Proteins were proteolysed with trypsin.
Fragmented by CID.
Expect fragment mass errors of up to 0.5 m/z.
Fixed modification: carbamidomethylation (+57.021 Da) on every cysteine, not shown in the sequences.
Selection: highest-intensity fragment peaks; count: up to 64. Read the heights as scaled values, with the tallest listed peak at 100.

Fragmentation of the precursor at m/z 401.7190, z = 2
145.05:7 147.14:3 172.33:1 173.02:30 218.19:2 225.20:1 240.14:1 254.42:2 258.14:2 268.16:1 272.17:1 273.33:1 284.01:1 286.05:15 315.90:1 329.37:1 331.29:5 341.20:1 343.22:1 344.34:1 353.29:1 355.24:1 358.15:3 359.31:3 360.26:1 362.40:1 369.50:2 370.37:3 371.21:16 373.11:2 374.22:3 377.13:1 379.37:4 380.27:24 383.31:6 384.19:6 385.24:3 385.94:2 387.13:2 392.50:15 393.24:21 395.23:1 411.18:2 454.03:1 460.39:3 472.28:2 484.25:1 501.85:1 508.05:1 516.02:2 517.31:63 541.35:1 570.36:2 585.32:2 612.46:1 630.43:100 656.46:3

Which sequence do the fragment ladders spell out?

The neutral mass of the precursor (m/z 401.7190, 2+) is 801.423 Da.

y series, read from the C-terminus, starting from water plus a proton (19.018):
y1 147.14: +128.12 = K/Q
y2 218.19: +71.05 = A
y3 331.29: +113.10 = L/I
y4 460.39: +129.10 = E
y5 517.31: +56.92 = G
y6 630.43: +113.12 = L/I
MH+ exceeds the last y ion by 172.00, corresponding to a gap that may be A + T, or D + G (this step gives no order)

b series (read from the N-terminus; start 1.007, a proton):
b? 173.02: +172.01 = a gap that may be A + T, or D + G (this step gives no order)
b? 286.05: +113.03 = L/I
b? 585.32: +299.27 = a gap that may be L/I + W (this step gives no order)
b? 656.46: +71.14 = A
What remains between the final b ion and the whole peptide (MH+, less water)? 127.96 = K/Q

Putting the steps together: [172.01]LGELA(K/Q). This is not a full sequence. Any L could be I.

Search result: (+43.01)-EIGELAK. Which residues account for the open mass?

(+43.01)-E weighs 172.048, for the gap of 172.01.
The peptide's calculated mass is 801.423 Da.

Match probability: 90%
Peak labels: [(145.05, "a1"), (147.14, "y1"), (173.02, "b1"), (218.19, "y2"), (258.14, "a2"), (286.05, "b2"), (331.29, "y3"), (392.50, "prec-H2O++"), (460.39, "y4"), (517.31, "y5"), (585.32, "b5"), (630.43, "y6"), (656.46, "b6")]